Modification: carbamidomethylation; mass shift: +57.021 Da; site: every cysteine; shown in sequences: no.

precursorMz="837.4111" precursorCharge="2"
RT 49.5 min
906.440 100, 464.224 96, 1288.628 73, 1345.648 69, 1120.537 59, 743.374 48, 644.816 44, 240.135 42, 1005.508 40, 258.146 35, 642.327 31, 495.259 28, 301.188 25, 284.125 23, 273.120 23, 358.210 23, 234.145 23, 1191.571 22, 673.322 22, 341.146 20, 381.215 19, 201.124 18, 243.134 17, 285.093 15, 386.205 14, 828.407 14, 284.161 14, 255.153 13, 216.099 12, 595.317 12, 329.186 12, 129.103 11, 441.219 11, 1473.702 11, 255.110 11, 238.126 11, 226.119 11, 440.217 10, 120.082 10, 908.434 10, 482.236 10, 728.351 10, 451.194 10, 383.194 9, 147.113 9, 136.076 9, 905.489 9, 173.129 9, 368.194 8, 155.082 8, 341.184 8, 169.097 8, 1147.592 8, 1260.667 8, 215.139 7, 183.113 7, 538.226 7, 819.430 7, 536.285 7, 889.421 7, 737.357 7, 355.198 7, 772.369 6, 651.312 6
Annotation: {"y1 +K": 147.113, "y2 +S": 234.145, "y3 +F": 381.215, "y4 +N": 495.259, "y5 +F": 642.327, "y6 +T": 743.374, "y7 +Y": 906.440, "y8 +V": 1005.508, "y9 +D": 1120.537, "y10 +A": 1191.571, "y11 +P": 1288.628, "y11++": 644.816, "y12 +G": 1345.648, "y12++": 673.322, "y14 +GA": 1473.702, "y14++": 737.357, "b2 +LS": 201.124, "b3 +G": 258.146, "b4 +A": 329.186, "b5 +G": 386.205, "y1-H2O": 129.103, "y7-NH3": 889.421, "y14-H2O++": 728.351, "b2-H2O": 183.113, "b3-H2O": 240.135, "b5-H2O": 368.194, "b7-H2O": 536.285, "b8-H2O": 651.312, "a2": 173.129, "a4": 301.188, "a5": 358.210, "parent-H2O++": 828.407, "int(GP)": 155.082, "int(PA)": 169.097, "int(SGA)": 216.099, "int(AGP)": 226.119, "int(SGAG)": 273.120, "int(PAD)": 284.125, "int(GPAD)": 341.146, "int(PADV)": 383.194, "imm. F": 120.082, "imm. Y": 136.076}
Proposed peptide: LSGAGPADVYTFNFSK
Estimated probability: 0.99
Alternative assignments: -
Chemical formula: C77H112N18O24; Mass error: -1.2 ppm; Backbone bonds with an ion: 14 of 15; Species: Homo sapiens

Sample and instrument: The sample derives from Homo sapiens. Fragmented using HCD.